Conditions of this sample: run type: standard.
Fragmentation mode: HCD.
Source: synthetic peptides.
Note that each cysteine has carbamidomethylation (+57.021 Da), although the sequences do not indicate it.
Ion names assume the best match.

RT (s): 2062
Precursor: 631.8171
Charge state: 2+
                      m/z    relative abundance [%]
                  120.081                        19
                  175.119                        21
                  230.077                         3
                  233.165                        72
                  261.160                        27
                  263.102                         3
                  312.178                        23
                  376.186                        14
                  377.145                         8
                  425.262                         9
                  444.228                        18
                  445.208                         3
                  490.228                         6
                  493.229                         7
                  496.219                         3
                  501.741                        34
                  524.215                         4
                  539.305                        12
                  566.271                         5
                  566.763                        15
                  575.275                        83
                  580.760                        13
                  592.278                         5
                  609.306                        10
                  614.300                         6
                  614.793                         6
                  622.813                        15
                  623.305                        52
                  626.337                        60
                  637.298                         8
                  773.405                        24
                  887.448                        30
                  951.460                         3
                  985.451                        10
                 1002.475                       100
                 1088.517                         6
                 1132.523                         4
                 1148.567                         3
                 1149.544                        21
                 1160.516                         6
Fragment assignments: immonium F (120.081), y1 (175.119), internal DN (230.077), a2 (233.165), b2 (261.160), internal FD (263.102), y2 (312.178), b3 (376.186), internal FDN (377.145), y3 (425.262), y7++ (444.228), b4 (490.228), y8-NH3++ (493.229), y8++ (501.741), internal FDNF (524.215), y4 (539.305), y9-H2O++ (566.271), y9-NH3++ (566.763), y9++ (575.275), y5-NH3 (609.306), p-H2O++ (622.813), p-NH3++ (623.305), y5 (626.337), b5 (637.298), y6 (773.405), y7 (887.448), b8 (951.460), y8-NH3 (985.451), y8 (1002.475), b9 (1088.517), y9-NH3 (1132.523), y9 (1149.544)
Possible peptides:
#1 IFDNFSNLHR: 0.99
Precursor mass error: -0.6 ppm; Explained intensity: 94%; Bond coverage: 9 of 9; Order not fixed by the main ion series: none